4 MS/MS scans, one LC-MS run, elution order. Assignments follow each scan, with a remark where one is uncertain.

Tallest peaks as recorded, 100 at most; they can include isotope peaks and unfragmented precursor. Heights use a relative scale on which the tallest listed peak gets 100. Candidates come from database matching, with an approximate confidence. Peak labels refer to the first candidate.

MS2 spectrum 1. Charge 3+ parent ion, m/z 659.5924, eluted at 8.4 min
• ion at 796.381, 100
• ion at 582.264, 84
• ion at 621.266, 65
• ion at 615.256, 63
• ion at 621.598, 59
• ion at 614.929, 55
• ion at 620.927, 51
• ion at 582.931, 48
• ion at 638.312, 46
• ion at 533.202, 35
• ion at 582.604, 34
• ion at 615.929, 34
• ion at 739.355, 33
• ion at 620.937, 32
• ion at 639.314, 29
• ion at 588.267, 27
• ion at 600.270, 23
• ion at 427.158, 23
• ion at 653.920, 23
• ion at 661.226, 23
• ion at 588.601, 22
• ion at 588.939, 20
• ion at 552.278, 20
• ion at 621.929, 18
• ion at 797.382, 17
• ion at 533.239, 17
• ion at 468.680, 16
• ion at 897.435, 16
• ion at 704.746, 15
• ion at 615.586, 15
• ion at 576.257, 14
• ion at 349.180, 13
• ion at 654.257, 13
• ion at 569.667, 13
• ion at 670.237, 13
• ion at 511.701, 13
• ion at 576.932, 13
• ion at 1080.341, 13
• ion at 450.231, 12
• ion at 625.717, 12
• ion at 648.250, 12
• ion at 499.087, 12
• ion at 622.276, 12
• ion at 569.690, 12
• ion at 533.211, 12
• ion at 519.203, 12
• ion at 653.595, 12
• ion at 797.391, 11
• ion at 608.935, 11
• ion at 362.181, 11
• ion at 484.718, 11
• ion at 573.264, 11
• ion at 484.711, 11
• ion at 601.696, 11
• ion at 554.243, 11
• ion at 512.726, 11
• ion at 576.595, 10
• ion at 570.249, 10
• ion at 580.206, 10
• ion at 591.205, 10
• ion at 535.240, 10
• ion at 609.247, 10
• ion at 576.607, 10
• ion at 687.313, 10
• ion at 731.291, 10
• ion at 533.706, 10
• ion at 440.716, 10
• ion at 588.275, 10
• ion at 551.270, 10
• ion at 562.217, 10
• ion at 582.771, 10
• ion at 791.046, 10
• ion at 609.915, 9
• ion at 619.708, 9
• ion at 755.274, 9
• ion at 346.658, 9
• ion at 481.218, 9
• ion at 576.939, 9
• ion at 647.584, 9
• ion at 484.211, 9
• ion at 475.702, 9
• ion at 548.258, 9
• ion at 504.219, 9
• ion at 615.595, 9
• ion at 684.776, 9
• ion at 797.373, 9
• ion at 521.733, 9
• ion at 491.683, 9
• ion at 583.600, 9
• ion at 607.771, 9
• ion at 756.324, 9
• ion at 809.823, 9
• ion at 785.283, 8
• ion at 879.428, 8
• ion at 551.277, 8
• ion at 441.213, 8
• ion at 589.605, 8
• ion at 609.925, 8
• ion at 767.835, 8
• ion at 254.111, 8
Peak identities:
y3: 349.180
y4: 450.231
y5: 551.277
y6: 638.312
y7: 739.355
y8: 796.381
y9: 897.435
b7: 785.283
b9: 1080.341
b10^2: 591.205
b11^2: 619.708
b12^2: 670.237
y9-18: 879.428
b6-98: 600.270
b7-98: 687.313
b9-98^2: 491.683
b12-18^2: 661.226
b13-18^2: 704.746
b14-18^2: 755.274
precursor-18^3: 653.595
precursor-17^3: 653.920
y6 M+1: 639.314
precursor-17^3 M+1: 654.257
y8 M+1: 797.382
Putative IDs: {"SRTGS(ph)ESS(ph)QTGTSTTSSR": "40%", "S(ph)RTGSESS(ph)QTGTSTTSSR": "30%", "SRT(ph)GSESS(ph)QTGTSTTSSR": "15%", "anything else": "15%"}
Measured neutral mass: 1975.755 Da

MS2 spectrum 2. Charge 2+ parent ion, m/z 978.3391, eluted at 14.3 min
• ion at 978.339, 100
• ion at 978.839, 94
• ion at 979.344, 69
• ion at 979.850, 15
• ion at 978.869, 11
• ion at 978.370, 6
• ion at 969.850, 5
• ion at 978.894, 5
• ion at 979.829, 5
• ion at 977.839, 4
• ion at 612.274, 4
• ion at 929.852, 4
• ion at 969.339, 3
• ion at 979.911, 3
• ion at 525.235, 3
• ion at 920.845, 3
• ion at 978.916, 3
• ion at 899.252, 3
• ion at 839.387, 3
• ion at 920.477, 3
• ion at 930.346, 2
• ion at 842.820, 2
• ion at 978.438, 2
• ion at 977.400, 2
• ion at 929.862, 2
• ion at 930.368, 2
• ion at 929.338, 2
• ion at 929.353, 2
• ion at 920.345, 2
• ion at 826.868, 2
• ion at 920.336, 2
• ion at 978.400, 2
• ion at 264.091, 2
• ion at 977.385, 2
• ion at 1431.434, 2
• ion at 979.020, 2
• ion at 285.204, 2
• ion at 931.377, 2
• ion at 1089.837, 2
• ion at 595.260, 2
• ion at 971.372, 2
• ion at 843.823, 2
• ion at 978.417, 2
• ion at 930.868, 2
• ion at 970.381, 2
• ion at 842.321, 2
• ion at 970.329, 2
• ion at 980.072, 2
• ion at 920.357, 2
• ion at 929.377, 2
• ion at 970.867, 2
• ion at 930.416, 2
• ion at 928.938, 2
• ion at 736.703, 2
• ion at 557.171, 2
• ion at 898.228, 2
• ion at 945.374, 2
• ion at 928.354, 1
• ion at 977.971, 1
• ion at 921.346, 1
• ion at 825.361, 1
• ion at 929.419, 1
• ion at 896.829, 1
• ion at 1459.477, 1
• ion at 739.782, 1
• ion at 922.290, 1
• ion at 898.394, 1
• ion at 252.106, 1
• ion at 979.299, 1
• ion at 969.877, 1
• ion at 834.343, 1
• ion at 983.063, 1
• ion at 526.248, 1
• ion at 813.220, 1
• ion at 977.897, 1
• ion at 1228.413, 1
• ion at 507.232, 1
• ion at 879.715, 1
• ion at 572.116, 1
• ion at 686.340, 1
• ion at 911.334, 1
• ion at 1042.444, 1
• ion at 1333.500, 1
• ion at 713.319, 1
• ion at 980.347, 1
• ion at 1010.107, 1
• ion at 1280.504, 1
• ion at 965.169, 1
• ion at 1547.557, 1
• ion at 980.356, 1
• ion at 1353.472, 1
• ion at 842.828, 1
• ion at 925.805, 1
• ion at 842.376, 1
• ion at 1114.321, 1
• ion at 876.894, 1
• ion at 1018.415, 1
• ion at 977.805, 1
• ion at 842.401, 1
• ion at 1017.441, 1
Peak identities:
y4: 557.171
y7: 898.228
y9: 1114.321
y12: 1431.434
b3: 252.106
b6: 525.235
b7: 612.274
b8: 713.319
b9: 842.376
b10: 929.377
b16^2: 842.321
b17^2: 925.805
b6-18: 507.232
precursor-98^2: 929.353
precursor-18^2: 969.339
precursor^2: 978.339
b16^2 M+1: 842.820
precursor-98^2 M+1: 929.852
precursor-98^2 M+2: 930.346
Putative IDs: {"GGHSSVSTESESSS(ph)FHS(ph)S": "35%", "GGHSSVSTESES(ph)SSFHS(ph)S": "25%", "GGHSSVSTESESS(ph)SFHS(ph)S": "20%", "GGHSSVSTESES(ph)SSFHSS(ph)": "10%", "anything else": "10%"}
Measured neutral mass: 1954.664 Da

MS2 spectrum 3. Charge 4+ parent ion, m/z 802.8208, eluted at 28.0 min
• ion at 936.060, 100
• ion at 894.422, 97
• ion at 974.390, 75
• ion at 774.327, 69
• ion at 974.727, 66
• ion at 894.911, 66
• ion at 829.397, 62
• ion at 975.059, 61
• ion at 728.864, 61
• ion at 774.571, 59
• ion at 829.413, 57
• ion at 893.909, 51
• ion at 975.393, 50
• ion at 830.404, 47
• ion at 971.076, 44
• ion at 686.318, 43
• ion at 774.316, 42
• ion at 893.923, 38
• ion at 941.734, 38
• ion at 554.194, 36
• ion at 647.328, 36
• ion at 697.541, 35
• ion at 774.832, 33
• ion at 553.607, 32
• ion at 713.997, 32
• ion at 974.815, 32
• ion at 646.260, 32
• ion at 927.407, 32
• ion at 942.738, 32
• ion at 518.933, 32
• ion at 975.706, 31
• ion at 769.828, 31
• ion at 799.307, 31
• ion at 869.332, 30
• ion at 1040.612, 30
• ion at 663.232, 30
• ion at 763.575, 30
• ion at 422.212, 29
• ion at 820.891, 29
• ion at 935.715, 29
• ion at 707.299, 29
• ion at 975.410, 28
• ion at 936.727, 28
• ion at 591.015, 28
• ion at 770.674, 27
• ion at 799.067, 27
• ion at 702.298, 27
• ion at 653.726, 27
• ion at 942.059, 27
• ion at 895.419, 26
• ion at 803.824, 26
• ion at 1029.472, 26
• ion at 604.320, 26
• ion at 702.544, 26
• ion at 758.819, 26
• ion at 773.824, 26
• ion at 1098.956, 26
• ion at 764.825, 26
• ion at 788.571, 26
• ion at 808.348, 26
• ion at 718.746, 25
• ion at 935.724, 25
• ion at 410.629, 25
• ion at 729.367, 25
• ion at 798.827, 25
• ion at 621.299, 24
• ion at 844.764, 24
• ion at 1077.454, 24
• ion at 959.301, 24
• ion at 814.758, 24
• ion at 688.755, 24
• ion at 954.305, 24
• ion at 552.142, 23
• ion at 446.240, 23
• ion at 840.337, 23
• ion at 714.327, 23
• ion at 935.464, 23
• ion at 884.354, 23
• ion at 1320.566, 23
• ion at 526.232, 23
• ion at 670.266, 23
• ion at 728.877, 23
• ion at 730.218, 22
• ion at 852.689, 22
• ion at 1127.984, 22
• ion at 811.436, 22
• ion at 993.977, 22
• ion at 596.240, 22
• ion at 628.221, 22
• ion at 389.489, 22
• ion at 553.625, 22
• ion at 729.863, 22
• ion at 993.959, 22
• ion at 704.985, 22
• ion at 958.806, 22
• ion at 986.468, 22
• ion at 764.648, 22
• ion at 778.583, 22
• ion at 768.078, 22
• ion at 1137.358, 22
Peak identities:
y7^2: 446.240
y11^2: 647.328
y12^2: 728.864
y14^2: 829.397
y15^2: 893.923
y17^2: 993.959
y18^2: 1077.454
y19^2: 1127.984
y22^3: 852.689
y25^3: 974.390
b9: 954.305
y14-17^2: 820.891
b7-98: 670.266
y12^2 M+1: 729.367
y12^2 M+2: 729.863
y25^3 M+1: 974.727
y25^3 M+2: 975.059
y25^3 M+3: 975.393
Putative IDs: {"GTEPS(ph)TDGETS(ph)EAESNYSVSEHHDTILR": "45%", "GT(ph)EPSTDGETS(ph)EAESNYSVSEHHDTILR": "15%", "GTEPST(ph)DGETS(ph)EAESNYSVSEHHDTILR": "15%", "anything else": "25%"}
Measured neutral mass: 3207.254 Da

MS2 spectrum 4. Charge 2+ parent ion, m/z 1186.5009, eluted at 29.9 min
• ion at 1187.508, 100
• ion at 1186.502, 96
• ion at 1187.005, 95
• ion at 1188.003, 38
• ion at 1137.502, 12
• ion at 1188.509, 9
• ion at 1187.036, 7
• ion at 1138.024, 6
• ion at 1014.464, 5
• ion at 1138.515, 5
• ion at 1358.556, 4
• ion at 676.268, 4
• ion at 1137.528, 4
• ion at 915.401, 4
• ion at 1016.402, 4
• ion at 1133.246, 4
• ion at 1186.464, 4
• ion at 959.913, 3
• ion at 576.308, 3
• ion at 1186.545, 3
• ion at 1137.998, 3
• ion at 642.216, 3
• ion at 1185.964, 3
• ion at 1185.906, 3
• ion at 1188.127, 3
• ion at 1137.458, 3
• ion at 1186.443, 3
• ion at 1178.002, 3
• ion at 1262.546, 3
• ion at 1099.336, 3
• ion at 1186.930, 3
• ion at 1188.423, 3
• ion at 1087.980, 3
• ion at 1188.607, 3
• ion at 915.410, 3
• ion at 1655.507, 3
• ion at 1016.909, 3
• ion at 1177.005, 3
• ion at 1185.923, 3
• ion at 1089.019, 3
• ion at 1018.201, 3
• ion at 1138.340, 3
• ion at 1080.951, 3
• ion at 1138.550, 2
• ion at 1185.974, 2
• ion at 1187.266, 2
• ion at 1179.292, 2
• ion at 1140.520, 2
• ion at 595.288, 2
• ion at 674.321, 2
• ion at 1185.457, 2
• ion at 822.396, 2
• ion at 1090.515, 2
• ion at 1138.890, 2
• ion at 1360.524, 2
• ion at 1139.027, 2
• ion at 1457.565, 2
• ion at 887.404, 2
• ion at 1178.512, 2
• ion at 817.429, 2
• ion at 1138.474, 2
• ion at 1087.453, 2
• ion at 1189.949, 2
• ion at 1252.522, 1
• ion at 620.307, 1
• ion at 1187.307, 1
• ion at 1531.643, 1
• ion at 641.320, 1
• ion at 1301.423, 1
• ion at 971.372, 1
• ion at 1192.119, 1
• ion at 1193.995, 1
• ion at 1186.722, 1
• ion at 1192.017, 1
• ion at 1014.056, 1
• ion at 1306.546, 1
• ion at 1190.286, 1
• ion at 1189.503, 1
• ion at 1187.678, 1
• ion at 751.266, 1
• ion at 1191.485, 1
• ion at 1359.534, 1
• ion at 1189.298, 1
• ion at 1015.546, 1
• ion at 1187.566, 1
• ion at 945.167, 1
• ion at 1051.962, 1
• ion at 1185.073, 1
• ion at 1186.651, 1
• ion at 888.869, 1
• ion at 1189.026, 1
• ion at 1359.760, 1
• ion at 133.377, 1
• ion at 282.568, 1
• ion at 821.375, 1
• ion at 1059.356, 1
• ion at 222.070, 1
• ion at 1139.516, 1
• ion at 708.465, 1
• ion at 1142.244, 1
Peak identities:
y5: 620.307
y8: 821.375
y13: 1358.556
b7: 676.268
b10: 915.401
b11: 1014.464
y9-17: 971.372
b10-98: 817.429
a10: 887.404
precursor-98^2: 1137.502
precursor-17^2: 1178.002
precursor^2: 1186.502
precursor-98^2 M+1: 1137.998
precursor-17^2 M+1: 1178.512
Putative IDs: {"T(ph)PAAPASPAAVPSEGS(ph)GGSTTGWR": "30%", "TPAAPAS(ph)PAAVPSEGS(ph)GGSTTGWR": "10%", "T(ph)PAAPASPAAVPS(ph)EGSGGSTTGWR": "5%", "T(ph)PAAPASPAAVPSEGSGGS(ph)TTGWR": "5%", "anything else": "50%"}
Measured neutral mass: 2370.987 Da

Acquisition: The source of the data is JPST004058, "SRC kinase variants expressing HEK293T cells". The material is from Homo sapiens. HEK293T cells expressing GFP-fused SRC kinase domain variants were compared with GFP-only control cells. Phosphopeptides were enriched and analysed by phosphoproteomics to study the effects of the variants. Lysate digested with EasyPep Mini kit; phosphopeptides enriched with High-Select TiO2 kit; LC-MS/MS. Sample details: strain: HEK293T; material: cell lysate; extract: TiO2 phosphopeptide enrichment. The digest was prepared with trypsin.